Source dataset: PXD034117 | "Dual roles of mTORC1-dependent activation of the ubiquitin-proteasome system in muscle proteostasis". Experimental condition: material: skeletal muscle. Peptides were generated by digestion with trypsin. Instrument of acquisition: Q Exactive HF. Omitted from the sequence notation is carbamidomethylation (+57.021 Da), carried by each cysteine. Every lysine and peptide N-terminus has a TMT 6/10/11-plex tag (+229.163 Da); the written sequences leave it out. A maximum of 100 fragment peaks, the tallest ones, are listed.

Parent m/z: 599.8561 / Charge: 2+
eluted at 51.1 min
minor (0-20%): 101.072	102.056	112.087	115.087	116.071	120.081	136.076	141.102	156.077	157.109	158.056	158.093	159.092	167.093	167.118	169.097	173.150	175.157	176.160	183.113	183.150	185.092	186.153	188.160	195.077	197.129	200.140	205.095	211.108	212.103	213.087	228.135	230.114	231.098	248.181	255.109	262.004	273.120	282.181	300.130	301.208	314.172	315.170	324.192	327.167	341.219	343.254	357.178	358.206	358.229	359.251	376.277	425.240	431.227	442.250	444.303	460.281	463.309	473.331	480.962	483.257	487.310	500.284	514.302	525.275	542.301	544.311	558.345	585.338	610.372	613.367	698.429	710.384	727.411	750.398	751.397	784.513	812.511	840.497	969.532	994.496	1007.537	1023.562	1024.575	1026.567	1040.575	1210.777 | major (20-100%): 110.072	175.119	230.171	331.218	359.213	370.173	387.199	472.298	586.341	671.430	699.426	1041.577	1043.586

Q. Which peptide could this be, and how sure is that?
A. EINLLPDR 99%

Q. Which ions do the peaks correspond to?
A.
- 586.34: b3
- 175.12: y1
- 230.17: whole tag
- 699.43: b4
- 359.21: b1
- 370.17: y3-NH3
- 331.22: a1
- 671.43: a4
- 387.20: y3
- 472.30: b2
- 228.14: internal IN
- 840.50: y7
- 341.22: internal INL
- 158.09: y1-NH3
- 213.09: internal PD
- 500.28: y4
- 812.51: b5
- 112.09: imm. R-NH3
- 273.12: y2-NH3
- 558.35: a3
- 727.41: y6
- 444.30: a2
- 200.14: internal IN-CO
- 613.37: y5
- 710.38: y6-NH3
- 185.09: internal PD-CO
- 157.11: y1-H2O
- 483.26: y4-NH3
- 102.06: imm. E
- 784.51: a5

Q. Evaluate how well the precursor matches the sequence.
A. Calculation gives m/z 599.8533, hence an error of +4.7 ppm.